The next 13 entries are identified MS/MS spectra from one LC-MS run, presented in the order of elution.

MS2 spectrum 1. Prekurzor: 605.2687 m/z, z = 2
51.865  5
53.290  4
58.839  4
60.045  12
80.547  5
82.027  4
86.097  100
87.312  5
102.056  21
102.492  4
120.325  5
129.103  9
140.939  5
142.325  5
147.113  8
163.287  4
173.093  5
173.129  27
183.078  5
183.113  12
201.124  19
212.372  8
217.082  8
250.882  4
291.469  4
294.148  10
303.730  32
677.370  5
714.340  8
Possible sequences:
1. LSEAEQEEM[Oxidation]K [0.90]
Interpreted peaks: 60.05 = imm. S; 86.10 = imm. L/I; 102.06 = imm. E; 129.10 = y1-H2O; 147.11 = y1; 173.13 = a2; 183.11 = b2-H2O; 201.12 = b2; 217.08 = int. SE; 294.15 = y2

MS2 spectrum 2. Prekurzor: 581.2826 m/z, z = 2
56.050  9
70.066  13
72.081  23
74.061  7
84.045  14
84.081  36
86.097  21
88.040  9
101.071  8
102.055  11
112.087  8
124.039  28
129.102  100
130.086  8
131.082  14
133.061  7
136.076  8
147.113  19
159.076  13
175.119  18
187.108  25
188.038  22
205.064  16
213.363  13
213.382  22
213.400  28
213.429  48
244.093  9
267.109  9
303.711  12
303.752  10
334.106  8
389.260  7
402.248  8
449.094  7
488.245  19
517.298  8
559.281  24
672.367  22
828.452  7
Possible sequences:
1. GM[Oxidation]EGVIAPSER [0.99]
Interpreted peaks: 70.07 = imm. P; 72.08 = imm. V; 84.05 = imm. E-H2O; 86.10 = imm. L/I; 102.06 = imm. E; 112.09 = imm. R-NH3; 175.12 = y1; 205.06 = b2; 334.11 = b3; 488.25 = y4; 559.28 = y5; 672.37 = y6; 828.45 = y8

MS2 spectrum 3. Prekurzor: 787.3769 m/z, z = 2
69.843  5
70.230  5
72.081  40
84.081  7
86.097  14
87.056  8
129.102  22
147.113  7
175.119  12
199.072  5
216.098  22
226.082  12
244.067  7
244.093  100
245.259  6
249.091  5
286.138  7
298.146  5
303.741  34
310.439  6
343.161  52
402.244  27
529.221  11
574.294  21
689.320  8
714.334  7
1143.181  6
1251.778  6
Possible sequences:
1. NEVADVKEDGDNIR [0.99]
Interpreted peaks: 72.08 = imm. V; 84.08 = imm. K-NH3; 86.10 = imm. L/I; 87.06 = a1; 175.12 = y1; 216.10 = a2; 226.08 = b2-H2O; 244.09 = b2; 286.14 = int. VAD; 343.16 = b3; 402.24 = y3; 529.22 = b5; 574.29 = y5; 689.32 = y6

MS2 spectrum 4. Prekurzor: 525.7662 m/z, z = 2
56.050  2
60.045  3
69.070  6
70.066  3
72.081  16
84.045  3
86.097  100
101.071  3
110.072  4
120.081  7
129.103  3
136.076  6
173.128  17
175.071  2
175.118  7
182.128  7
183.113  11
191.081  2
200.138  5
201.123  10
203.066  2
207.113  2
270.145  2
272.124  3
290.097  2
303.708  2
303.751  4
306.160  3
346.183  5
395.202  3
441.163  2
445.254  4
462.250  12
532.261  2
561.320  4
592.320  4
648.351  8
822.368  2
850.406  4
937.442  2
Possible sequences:
1. ISSDSVGVMR [0.99]
Interpreted peaks: 60.05 = imm. S; 72.08 = imm. V; 86.10 = imm. L/I; 173.13 = a2; 175.07 = int. SS; 175.12 = y1; 183.11 = b2-H2O; 201.12 = b2; 203.07 = int. SD; 270.15 = b3-H2O; 290.10 = int. SSD; 306.16 = y2; 462.25 = y4; 561.32 = y5; 648.35 = y6; 850.41 = y8; 937.44 = y9

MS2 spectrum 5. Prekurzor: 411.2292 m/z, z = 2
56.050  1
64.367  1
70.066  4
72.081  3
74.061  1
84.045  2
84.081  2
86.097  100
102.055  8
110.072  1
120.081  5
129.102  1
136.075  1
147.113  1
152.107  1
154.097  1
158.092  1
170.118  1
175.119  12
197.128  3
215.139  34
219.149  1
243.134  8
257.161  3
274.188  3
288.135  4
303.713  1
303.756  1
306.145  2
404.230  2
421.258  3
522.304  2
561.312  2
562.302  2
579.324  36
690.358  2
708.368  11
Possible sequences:
1. LEGTFVR [0.99]
Interpreted peaks: 72.08 = imm. V; 74.06 = imm. T; 84.05 = imm. E-H2O; 86.10 = imm. L/I; 102.06 = imm. E; 120.08 = imm. F; 158.09 = y1-NH3; 175.12 = y1; 215.14 = a2; 243.13 = b2; 257.16 = y2-NH3; 274.19 = y2; 288.14 = int. GTF-H2O; 306.15 = int. GTF; 404.23 = y3-NH3; 421.26 = y3; 522.30 = y4; 561.31 = y5-H2O; 562.30 = y5-NH3; 579.32 = y5; 690.36 = y6-H2O; 708.37 = y6

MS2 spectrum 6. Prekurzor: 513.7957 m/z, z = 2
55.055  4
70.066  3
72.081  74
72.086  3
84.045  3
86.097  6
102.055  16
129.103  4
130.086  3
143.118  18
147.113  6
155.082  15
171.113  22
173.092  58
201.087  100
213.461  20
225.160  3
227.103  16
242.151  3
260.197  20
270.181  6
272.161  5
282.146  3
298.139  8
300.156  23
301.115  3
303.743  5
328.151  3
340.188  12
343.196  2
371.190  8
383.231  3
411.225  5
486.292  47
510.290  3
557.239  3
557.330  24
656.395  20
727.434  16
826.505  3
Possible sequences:
1. AEVAVAPEIK [0.99]
Interpreted peaks: 70.07 = imm. P; 72.08 = imm. V; 84.05 = imm. E-H2O; 86.10 = imm. L/I; 102.06 = imm. E; 129.10 = y1-H2O; 130.09 = y1-NH3; 143.12 = int. VA-CO; 147.11 = y1; 171.11 = int. VA; 173.09 = a2; 201.09 = b2; 227.10 = int. PE; 242.15 = int. AVA; 260.20 = y2; 270.18 = int. VAV; 272.16 = a3; 282.15 = b3-H2O; 298.14 = int. APE; 300.16 = b3; 340.19 = int. PEI; 343.20 = a4; 371.19 = b4; 411.23 = int. APEI; 486.29 = y4; 557.33 = y5; 656.40 = y6; 727.43 = y7; 826.51 = y8

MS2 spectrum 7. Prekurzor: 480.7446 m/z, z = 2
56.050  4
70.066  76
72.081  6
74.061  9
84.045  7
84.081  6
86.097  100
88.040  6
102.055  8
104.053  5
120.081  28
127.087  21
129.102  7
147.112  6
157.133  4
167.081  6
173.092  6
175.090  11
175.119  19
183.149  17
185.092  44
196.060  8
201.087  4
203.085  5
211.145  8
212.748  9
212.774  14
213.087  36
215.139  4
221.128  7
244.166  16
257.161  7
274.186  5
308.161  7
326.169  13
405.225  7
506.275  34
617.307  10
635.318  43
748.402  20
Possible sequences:
1. DPLETMVR [0.99]
Interpreted peaks: 70.07 = imm. P; 72.08 = imm. V; 74.06 = imm. T; 84.05 = imm. E-H2O; 86.10 = imm. L/I; 88.04 = a1; 102.06 = imm. E; 104.05 = imm. M; 175.12 = y1; 183.15 = int. PL-CO; 185.09 = a2; 211.15 = int. PL; 213.09 = b2; 257.16 = y2-NH3; 274.19 = y2; 308.16 = b3-H2O; 326.17 = b3; 405.23 = y3; 506.28 = y4; 617.31 = y5-H2O; 635.32 = y5; 748.40 = y6

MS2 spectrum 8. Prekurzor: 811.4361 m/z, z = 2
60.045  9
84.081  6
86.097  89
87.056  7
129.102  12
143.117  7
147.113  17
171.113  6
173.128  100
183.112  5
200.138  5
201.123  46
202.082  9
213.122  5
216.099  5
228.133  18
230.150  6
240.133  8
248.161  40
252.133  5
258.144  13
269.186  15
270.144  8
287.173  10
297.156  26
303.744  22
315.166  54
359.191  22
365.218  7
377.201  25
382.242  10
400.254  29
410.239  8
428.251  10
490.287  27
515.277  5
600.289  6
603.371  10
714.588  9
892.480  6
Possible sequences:
1. SLGGLSNTSTTIIETK [0.99]
Interpreted peaks: 60.05 = a1; 84.08 = imm. K-NH3; 86.10 = imm. L/I; 87.06 = imm. N; 129.10 = y1-H2O; 143.12 = int. LG-CO; 147.11 = y1; 171.11 = int. LG; 173.13 = a2; 183.11 = b2-H2O; 201.12 = b2; 202.08 = int. SN; 216.10 = int. NT; 228.13 = int. LGG; 230.15 = a3; 240.13 = b3-H2O; 248.16 = y2; 258.14 = b3; 287.17 = a4; 297.16 = b4-H2O; 315.17 = b4; 359.19 = y3-H2O; 377.20 = y3; 400.25 = a5; 410.24 = b5-H2O; 428.25 = b5; 490.29 = y4; 515.28 = b6; 603.37 = y5

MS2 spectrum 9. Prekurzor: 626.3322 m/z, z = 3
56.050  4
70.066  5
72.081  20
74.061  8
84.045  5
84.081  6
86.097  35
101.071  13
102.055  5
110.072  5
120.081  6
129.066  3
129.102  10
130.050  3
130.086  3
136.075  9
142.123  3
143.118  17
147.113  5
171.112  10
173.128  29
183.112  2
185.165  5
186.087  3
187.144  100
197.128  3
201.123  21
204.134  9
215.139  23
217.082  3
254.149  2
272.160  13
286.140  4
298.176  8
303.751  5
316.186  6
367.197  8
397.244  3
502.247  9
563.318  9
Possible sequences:
1. TITVAVDTYVNHPVYGK [0.90]
Interpreted peaks: 70.07 = imm. P; 72.08 = imm. V; 74.06 = y1++; 84.08 = imm. K-NH3; 86.10 = imm. L/I; 110.07 = imm. H; 129.10 = y1-H2O; 130.09 = y1-NH3; 136.08 = imm. Y; 143.12 = int. VA-CO; 147.11 = y1; 171.11 = int. VA; 173.13 = int. TV-CO; 183.11 = int. TV-H2O; 187.14 = a2; 197.13 = b2-H2O; 201.12 = int. TV; 204.13 = y2; 215.14 = b2; 217.08 = int. DT; 254.15 = int. TVA-H2O; 272.16 = int. TVA; 286.14 = int. AVD; 298.18 = b3-H2O; 316.19 = b3; 367.20 = y3; 397.24 = b4-H2O; 563.32 = y5

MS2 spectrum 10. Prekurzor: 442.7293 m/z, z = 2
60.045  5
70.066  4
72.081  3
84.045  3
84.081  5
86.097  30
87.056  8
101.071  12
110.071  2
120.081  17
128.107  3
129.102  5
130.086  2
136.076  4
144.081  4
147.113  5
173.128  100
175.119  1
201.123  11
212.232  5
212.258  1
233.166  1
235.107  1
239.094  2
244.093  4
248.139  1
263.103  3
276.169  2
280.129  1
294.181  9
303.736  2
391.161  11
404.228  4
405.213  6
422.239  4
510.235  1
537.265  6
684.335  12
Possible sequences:
1. SLFDQFK [0.99]
Interpreted peaks: 60.05 = a1; 84.05 = imm. Q-NH3; 84.08 = imm. K-NH3; 86.10 = imm. L/I; 101.07 = imm. Q; 120.08 = imm. F; 129.10 = y1-H2O; 130.09 = y1-NH3; 147.11 = y1; 173.13 = a2; 201.12 = b2; 235.11 = int. FD-CO; 244.09 = int. DQ; 263.10 = int. FD; 276.17 = y2-H2O; 294.18 = y2; 391.16 = int. FDQ; 404.23 = y3-H2O; 405.21 = y3-NH3; 422.24 = y3; 537.27 = y4; 684.34 = y5

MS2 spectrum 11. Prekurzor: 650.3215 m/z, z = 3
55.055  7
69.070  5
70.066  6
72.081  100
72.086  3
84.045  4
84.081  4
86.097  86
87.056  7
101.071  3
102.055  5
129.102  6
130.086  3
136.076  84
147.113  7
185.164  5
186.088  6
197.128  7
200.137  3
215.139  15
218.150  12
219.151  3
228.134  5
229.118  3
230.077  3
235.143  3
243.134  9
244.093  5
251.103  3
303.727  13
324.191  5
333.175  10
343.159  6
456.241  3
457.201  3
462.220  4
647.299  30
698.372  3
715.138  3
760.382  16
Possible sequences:
1. EIVENLNDYVIGQEDAK [0.99]
Interpreted peaks: 72.08 = imm. V; 84.05 = imm. E-H2O; 84.08 = imm. K-NH3; 86.10 = imm. L/I; 87.06 = imm. N; 101.07 = imm. Q; 102.06 = a1; 129.10 = y1-H2O; 130.09 = y1-NH3; 136.08 = imm. Y; 147.11 = y1; 186.09 = int. GQ; 215.14 = a2; 218.15 = y2; 228.13 = int. NL; 229.12 = int. VE; 230.08 = int. ND; 243.13 = b2; 244.09 = int. EN; 324.19 = b3-H2O; 333.18 = y3; 343.16 = int. VEN; 457.20 = int. NLND; 462.22 = y4; 647.30 = y6; 698.37 = b6; 760.38 = y7

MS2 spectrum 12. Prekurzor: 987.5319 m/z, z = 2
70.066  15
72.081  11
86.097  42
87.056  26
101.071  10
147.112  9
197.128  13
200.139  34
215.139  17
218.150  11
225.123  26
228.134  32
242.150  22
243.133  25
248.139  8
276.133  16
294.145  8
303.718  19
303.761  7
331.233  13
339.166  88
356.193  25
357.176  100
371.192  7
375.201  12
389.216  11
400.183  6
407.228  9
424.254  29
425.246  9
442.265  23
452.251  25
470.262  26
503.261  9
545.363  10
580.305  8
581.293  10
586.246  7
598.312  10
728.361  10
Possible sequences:
1. ELNIQFVPSSQADTILAK [0.90]
Interpreted peaks: 70.07 = imm. P; 72.08 = imm. V; 86.10 = imm. L/I; 87.06 = imm. N; 101.07 = imm. Q; 147.11 = y1; 197.13 = int. VP; 200.14 = y2-H2O; 215.14 = a2; 218.15 = y2; 225.12 = b2-H2O; 228.13 = int. LN; 242.15 = int. IQ; 243.13 = b2; 248.14 = int. QF-CO; 276.13 = int. QF; 331.23 = y3; 339.17 = b3-H2O; 356.19 = int. NIQ; 357.18 = b3; 371.19 = int. VPSS; 375.20 = int. QFV; 389.22 = int. IQF; 400.18 = int. PSSQ; 442.27 = a4; 452.25 = b4-H2O; 470.26 = b4; 503.26 = int. NIQF; 545.36 = y5; 580.31 = b5-H2O; 581.29 = b5-NH3; 586.25 = int. PSSQAD; 598.31 = b5; 728.36 = b6-NH3

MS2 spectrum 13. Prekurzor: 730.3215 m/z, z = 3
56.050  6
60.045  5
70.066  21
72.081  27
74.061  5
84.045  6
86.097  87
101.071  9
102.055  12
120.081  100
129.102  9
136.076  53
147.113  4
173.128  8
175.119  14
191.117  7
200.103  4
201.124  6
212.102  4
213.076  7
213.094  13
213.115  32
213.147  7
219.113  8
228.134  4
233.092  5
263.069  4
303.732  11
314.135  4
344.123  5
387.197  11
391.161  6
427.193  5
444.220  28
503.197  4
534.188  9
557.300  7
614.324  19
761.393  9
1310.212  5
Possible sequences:
1. M[Oxidation]DGVDPEEYSAFAFGLGPDR [0.90]
Interpreted peaks: 60.05 = imm. S; 70.07 = imm. P; 72.08 = imm. V; 84.05 = imm. E-H2O; 86.10 = imm. L/I; 102.06 = imm. E; 120.08 = imm. F; 136.08 = imm. Y; 175.12 = y1; 191.12 = int. AF-CO; 219.11 = int. AF; 228.13 = int. GLG; 263.07 = b2; 387.20 = y3; 427.19 = y4-NH3; 444.22 = y4; 534.19 = b5; 557.30 = y5; 614.32 = y6; 761.39 = y7

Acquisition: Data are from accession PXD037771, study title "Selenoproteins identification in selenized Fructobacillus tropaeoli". Material from Fructobacillus tropaeoli was analysed. The sample: strain: CRL 2034; material: cell-free extract; medium: MRSf; time: 24 h growth; extract: size-exclusion chromatography selenium peak fraction, trypsin digest. The proteins had been digested by trypsin. The mass spectrometer used was Q Exactive HF, with HCD as the fragmentation method.